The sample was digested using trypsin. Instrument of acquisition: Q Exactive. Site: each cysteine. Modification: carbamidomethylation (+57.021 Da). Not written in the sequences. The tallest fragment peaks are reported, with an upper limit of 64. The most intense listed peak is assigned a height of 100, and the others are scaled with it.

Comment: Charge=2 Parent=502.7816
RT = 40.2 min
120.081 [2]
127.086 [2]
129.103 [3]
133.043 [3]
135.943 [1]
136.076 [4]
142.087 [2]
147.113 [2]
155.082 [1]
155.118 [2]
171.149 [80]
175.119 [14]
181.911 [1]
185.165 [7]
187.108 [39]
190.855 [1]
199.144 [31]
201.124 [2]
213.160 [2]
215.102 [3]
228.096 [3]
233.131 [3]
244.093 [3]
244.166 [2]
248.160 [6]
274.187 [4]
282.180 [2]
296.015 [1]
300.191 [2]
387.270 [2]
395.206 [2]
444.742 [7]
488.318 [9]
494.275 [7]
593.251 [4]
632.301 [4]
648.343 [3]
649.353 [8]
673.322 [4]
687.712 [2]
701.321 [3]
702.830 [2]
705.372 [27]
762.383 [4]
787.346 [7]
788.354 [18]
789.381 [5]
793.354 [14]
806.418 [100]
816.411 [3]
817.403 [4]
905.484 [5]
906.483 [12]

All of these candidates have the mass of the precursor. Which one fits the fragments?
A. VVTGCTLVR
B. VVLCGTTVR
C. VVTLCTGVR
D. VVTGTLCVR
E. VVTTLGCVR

It is A, VVTGCTLVR. Series b and y, matched ions: 10 for A, 5 for B, 7 for C, 8 for D and 7 for E.

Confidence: high, 99%
Fragment assignments: 133.04 [immonium C(cam)]; 171.15 [a(2)]; 175.12 [y(1)]; 185.17 [int LV-CO]; 199.14 [b(2)]; 201.12 [int VT]; 213.16 [int LV]; 274.19 [y(2)]; 282.18 [b(3)-H2O]; 300.19 [b(3)]; 387.27 [y(3)]; 488.32 [y(4)]; 648.34 [y(5)]; 705.37 [y(6)]; 806.42 [y(7)]; 905.48 [y(8)]